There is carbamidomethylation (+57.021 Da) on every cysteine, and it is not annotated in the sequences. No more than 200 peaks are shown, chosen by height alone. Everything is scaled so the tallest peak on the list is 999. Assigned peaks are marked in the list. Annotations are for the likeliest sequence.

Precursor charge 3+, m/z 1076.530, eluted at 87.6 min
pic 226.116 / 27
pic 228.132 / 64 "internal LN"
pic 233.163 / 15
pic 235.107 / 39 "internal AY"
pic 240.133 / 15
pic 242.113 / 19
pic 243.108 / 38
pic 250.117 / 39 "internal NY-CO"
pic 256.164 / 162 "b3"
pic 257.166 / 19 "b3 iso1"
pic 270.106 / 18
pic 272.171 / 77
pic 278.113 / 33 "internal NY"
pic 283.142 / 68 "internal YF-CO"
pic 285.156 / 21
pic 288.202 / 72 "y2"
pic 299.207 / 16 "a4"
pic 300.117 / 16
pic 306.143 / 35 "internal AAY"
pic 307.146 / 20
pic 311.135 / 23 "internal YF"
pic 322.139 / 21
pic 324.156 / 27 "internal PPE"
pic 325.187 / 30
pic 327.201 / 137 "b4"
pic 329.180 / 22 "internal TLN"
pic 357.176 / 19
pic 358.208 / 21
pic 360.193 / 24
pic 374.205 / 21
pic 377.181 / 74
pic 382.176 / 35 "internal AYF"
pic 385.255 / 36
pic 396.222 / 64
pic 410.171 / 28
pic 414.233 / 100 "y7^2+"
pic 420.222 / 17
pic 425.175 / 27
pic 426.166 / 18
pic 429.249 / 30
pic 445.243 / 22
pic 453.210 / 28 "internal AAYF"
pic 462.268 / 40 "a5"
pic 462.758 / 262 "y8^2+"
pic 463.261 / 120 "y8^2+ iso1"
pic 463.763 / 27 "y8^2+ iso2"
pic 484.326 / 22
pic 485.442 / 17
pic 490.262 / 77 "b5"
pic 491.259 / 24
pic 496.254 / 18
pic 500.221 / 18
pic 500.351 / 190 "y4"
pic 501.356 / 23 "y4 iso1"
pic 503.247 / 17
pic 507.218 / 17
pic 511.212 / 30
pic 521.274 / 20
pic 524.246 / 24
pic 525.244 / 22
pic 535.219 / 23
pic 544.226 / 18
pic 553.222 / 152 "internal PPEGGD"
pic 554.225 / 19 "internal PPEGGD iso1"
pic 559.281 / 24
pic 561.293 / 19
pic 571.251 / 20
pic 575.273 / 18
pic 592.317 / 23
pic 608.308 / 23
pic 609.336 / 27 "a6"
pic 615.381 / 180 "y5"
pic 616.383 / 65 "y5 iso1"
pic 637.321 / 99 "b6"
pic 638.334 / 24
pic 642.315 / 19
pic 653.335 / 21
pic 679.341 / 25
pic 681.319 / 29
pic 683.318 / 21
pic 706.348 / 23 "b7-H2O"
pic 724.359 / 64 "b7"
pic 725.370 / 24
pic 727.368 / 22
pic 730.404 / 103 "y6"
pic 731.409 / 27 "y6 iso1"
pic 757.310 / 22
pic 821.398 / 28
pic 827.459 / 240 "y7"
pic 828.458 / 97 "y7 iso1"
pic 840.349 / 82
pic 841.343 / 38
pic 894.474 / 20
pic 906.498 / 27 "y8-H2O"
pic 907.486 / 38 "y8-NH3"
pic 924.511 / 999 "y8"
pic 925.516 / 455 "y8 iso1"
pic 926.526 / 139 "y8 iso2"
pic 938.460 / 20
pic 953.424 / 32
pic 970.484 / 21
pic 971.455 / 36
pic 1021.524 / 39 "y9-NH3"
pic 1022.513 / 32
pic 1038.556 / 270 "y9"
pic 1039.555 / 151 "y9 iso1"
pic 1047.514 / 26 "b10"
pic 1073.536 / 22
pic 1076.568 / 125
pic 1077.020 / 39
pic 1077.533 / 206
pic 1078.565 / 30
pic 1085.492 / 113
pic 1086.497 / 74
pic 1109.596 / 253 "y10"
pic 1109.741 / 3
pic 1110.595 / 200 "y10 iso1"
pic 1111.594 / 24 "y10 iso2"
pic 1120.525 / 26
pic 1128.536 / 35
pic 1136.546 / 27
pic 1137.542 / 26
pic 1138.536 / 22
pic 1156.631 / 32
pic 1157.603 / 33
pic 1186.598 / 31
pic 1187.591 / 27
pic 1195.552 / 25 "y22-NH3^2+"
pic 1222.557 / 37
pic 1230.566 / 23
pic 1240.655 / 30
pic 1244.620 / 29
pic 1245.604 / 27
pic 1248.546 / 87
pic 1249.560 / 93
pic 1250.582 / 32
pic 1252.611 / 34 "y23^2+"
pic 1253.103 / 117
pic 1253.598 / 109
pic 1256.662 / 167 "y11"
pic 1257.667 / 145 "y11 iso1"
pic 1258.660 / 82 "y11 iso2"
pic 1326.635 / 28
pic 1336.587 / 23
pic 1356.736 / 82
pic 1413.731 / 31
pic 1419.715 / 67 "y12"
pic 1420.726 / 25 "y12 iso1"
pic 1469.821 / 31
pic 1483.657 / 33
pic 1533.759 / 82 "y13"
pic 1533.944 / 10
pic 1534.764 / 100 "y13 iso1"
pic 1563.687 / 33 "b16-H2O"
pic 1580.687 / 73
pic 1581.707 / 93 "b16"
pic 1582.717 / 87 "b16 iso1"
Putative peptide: ALAAYFSPPEGGDFGTLNYFANPPDDLVLR, confident
Modifications: none | Calculated mass: 3226.5611 Da | Share of listed intensity explained: 65% | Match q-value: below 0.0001 | Protein match: Uncharacterized protein (PHATR_46929, B5Y488) | Species: Phaeodactylum tricornutum | Measured neutral mass: 3226.568 Da

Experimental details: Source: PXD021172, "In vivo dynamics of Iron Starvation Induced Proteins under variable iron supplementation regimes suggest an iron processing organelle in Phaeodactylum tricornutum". The biological material was derived from Phaeodactylum tricornutum. Experimental condition: material: cells. Digestion protease: trypsin. Mass spectrometer used: Q Exactive Plus.